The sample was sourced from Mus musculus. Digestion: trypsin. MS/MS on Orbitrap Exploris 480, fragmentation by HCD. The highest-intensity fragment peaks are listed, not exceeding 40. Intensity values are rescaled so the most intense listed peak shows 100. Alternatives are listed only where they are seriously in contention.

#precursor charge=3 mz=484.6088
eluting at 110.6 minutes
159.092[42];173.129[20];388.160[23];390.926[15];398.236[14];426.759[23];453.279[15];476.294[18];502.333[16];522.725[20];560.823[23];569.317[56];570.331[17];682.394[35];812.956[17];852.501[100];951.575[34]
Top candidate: LSNWVGILSHGLR - 90%
Modified residues: none | Monoisotopic mass: 1450.8045 Da | Backbone bonds with an ion: 4 of 12 | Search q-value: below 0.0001 | Protein: Poly [ADP-ribose] polymerase 2 (Parp2, O88554) | Precursor neutral mass: 1450.805 Da | Residues the ladder does not order: L1-W4, G6-I7, S9-R13
Labelled peaks: 159.092 is W immonium; 173.129 is a2; 388.160 is int(SNW); 426.759 is y8²⁺; 476.294 is y9²⁺; 560.823 is y10-NH3²⁺; 569.317 is y5; 682.394 is y6; 852.501 is y8; 951.575 is y9